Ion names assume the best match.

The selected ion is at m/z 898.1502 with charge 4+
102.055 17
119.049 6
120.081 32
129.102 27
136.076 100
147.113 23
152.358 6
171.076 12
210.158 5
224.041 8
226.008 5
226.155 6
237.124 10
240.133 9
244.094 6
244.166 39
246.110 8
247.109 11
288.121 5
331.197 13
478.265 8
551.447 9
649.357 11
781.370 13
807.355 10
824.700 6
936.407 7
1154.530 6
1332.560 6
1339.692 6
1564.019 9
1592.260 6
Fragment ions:
ion	m/z
a1	102.055
immonium F	120.081
y1-H2O	129.102
immonium Y	136.076
y1	147.113
y2-H2O	226.155
b2-H2O	240.133
int. DQ	244.094
y2	244.166
int. GST	246.110
int. GET	288.121
y3	331.197
y4	478.265
y7	781.370
b7	807.355
ID: EKGETFDQYEGSTYATGEYFDKYVSTDFSPK 60%
Neutral mass: 3588.572 Da

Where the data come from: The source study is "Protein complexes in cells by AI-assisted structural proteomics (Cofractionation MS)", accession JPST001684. The analysed material came from Bacillus subtilis subsp. subtilis str. 168. Experimental condition: strain: 168. Protein cleavage by trypsin. Data acquired on Q Exactive.